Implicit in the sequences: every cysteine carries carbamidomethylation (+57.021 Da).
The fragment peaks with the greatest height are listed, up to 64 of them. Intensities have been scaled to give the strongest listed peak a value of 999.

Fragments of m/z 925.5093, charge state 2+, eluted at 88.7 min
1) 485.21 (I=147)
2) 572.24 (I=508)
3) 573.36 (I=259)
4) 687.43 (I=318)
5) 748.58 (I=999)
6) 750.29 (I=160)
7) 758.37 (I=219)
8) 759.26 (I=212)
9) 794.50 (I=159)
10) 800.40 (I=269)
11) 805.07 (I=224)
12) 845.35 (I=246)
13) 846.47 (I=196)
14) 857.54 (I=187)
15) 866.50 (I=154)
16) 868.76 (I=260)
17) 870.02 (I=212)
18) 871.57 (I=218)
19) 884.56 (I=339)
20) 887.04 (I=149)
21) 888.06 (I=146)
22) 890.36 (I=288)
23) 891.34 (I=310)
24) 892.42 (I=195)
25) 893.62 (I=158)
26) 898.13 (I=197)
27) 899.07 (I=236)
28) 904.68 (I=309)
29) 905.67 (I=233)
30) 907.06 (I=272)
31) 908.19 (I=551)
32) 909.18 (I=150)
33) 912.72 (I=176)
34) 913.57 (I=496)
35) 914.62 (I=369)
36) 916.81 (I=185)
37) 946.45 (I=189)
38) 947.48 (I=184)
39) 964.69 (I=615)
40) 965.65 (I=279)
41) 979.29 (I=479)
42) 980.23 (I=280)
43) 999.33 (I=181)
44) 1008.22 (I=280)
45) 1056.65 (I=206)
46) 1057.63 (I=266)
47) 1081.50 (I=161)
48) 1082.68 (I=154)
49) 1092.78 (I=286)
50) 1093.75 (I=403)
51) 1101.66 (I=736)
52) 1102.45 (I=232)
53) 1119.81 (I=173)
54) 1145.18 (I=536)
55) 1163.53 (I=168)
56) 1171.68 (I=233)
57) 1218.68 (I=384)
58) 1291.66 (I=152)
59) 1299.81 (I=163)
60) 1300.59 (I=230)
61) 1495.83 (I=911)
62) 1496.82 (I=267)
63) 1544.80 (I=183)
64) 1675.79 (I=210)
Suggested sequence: [Acetyl]-AQIPNLDNAALNLTALR 99%
Theoretical neutral mass: 1849.0058 Da
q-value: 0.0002
Precursor neutral mass: 1849.004 Da
Ion assignments: 687.43 is y6, 800.40 is y7, 871.57 is y8, 1056.65 is y10, 1171.68 is y11, 1495.83 is y14, 748.58 is y14 2+, 805.07 is y15 2+, 794.50 is b7, 908.19 is b8, 979.29 is b9, 1163.53 is b11, 1675.79 is b16, 890.36 is b8-H2O, 891.34 is b8-NH3, 1544.80 is b15-H2O, 892.42 is b8-NH3 iso1, 909.18 is b8 iso1, 980.23 is b9 iso1, 1496.82 is y14 iso1

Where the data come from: Enzyme used for proteolysis: trypsin. The technique used to fragment the peptides was CID. Fragment tolerance: 0.5 m/z.